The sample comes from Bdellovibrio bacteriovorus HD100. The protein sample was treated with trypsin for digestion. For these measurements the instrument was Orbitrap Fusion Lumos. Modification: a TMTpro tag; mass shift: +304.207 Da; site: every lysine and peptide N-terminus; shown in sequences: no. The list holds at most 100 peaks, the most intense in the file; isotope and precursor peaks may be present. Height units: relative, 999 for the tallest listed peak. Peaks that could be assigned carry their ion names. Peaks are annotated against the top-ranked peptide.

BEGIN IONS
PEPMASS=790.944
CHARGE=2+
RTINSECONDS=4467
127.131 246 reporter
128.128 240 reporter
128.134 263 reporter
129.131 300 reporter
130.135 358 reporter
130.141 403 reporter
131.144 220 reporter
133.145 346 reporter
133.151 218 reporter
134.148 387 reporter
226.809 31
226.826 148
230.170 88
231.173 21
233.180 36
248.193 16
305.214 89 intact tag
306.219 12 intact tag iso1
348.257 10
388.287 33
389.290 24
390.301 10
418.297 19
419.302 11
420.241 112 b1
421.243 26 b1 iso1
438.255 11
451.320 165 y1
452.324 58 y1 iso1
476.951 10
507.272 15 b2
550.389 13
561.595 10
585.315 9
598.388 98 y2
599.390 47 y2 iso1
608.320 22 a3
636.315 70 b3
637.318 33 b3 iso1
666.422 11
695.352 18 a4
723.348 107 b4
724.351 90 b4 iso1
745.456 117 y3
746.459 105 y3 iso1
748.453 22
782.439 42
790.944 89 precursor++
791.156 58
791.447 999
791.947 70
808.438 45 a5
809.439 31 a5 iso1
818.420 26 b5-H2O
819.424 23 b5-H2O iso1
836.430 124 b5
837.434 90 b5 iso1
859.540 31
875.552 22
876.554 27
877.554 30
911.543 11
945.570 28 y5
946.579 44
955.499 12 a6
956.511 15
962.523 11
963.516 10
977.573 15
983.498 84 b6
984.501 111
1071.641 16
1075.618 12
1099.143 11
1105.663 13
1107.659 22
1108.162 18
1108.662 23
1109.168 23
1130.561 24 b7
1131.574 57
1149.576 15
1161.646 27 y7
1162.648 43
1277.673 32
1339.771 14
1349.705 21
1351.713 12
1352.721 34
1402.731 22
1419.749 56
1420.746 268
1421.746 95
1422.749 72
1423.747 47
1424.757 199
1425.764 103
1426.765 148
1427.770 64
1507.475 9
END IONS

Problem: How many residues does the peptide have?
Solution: 8 residues.

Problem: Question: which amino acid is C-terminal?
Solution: Lysine (K)

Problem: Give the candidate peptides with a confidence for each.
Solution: DSESIFFK (99%)

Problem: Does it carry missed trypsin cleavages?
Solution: None present.

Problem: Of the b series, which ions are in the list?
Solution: b1, b2, b3, b4, b5, b6 and b7.